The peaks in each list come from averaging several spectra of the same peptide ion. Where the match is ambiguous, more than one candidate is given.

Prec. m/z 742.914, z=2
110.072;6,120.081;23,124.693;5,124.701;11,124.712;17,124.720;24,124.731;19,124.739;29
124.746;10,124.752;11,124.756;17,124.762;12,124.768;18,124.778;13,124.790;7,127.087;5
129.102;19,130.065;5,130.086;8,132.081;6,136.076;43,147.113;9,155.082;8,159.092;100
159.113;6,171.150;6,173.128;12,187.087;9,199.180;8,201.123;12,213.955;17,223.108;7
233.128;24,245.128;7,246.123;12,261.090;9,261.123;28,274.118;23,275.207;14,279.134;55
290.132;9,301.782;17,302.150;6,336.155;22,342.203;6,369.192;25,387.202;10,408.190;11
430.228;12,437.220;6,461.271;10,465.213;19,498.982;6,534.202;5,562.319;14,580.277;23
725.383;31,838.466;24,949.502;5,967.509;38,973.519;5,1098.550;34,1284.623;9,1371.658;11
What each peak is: 147.11 -> y1 +K, 430.23 -> y4 +PEG, 973.52 -> y9, 342.20 -> b3 +LLD, 129.10 -> y1-H2O, 130.09 -> y1-NH3, 199.18 -> a2
Best hit: LLDAVVETITPEGK (confidence 0.90)
PTMs: none; Calculated monoisotopic mass: 1483.8134 Da; Matched intensity: 6%; Source protein: Aldehyde oxidoreductase FAD-binding subunit PaoB (paoB, P77324); Residues: 171-184; Protein's organism: Escherichia coli

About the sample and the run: Sample origin: Escherichia coli. Fragmentation type: HCD.